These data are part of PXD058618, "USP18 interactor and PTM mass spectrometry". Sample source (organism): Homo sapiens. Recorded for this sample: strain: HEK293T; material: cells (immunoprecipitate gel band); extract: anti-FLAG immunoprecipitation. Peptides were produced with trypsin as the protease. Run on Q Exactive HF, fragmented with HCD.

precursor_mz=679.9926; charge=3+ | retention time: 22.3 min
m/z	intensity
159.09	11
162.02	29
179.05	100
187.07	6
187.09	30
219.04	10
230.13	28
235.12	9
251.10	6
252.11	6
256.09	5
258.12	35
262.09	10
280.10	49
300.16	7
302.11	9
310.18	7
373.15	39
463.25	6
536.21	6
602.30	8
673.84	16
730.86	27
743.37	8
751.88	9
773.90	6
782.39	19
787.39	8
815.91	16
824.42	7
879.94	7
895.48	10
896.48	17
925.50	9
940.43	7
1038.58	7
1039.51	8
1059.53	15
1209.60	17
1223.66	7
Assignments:
| m/z | ion |
|---|---|
| 179.05 | y1 |
| 280.10 | y2 |
| 751.88 | y14(2+) |
| 258.12 | b2 |
| 373.15 | b3 |
| 536.21 | b4 |
| 940.43 | b8 |
| 1209.60 | b11 |
| 673.84 | b12(2+) |
| 730.86 | b13(2+) |
| 815.91 | b15(2+) |
| 879.94 | b16(2+) |
| 262.09 | y2-H2O |
| 743.37 | y14-NH3(2+) |
| 230.13 | a2 |
| 235.12 | internal-PH |
| 252.11 | internal-HN |
| 302.11 | internal-WD |
| 159.09 | imm(W) |
Leading candidate: AWDYPHGLVGLHNIGQTC[Carbamidomethyl]
Probability: 0.99
Chemical formula: C91H132N26O26S; Calculated mass: 2036.9527 Da; Protein: Ubl carboxyl-terminal hydrolase 18 (USP18, Q9UMW8); Location: 47-64; Measured neutral mass: 2036.956 Da